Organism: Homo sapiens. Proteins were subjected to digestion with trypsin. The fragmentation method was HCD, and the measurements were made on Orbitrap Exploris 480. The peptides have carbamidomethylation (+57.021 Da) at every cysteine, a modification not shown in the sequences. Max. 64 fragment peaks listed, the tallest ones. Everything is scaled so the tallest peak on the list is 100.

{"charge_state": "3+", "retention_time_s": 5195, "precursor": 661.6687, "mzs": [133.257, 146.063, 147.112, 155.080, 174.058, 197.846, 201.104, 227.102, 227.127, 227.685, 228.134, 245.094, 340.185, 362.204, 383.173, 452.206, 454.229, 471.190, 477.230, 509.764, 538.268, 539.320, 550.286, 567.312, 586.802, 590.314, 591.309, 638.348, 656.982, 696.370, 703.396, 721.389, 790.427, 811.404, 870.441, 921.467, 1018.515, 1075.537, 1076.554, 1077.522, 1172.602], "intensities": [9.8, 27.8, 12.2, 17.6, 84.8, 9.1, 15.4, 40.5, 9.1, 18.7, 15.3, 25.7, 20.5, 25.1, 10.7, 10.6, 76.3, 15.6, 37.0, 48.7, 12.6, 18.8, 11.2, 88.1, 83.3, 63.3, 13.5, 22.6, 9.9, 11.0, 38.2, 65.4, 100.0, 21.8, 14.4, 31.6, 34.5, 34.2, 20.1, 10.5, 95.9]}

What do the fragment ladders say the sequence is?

From precursor m/z 661.6687 and charge 3+, the neutral mass comes to 1981.984 Da.

y series (read from the C-terminus; start 19.018, water plus a proton):
y1 147.112: +128.094 = K
y3 362.204: +215.092 = perhaps N + T, or Q + S (order unknown)
y4 477.230: +115.026 = D
y5 590.314: +113.084 = L/I
y6 703.396: +113.082 = L/I
y7 790.427: +87.031 = S
y8 921.467: +131.040 = M
y9 1018.515: +97.048 = P
y10 1075.537: +57.022 = G
y11 1172.602: +97.065 = P
From the end of the y ladder to the whole peptide (MH+): 810.39 = a gap of unknown composition

b series, read from the N-terminus, starting from a proton (1.007):
b1 174.058: +173.051 = M with the terminal +42.01
b2 245.094: +71.036 = A
b4 471.190: +226.096 = perhaps E + P (order unknown)
b 811.404: +340.214 = a gap of unknown composition

So far the sequence reads [Acetyl]-MA[gap 226.096][gap 340.214]PGPMSLLD[gap 215.092]K, with masses in place of the unread parts. Any L could be I.

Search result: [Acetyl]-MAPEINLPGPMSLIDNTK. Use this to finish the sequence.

The gap of 226.096 is PE, calculated 226.095.
The gap of 340.214 is INL, calculated 340.211.
The gap of 215.092 is NT, calculated 215.091.
Its calculated mass is 1981.985 Da, and the precursor gives 1981.984.

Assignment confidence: near certain
Peaks accounted for:
790.427 y7
1172.602 y11
567.312 internal PEINL
174.058 b1
586.802 y11++
454.229 internal PEIN
590.314 y5
509.764 y9++
227.102 internal PE
703.396 y6
477.230 y4
1018.515 y9
1075.537 y10
921.467 y8
146.063 a1
245.094 b2
362.204 y3
811.404 b7
340.185 internal PEI
155.080 internal PG
471.190 b4
228.134 internal IN
538.268 y10++
147.112 y1
383.173 internal PGPM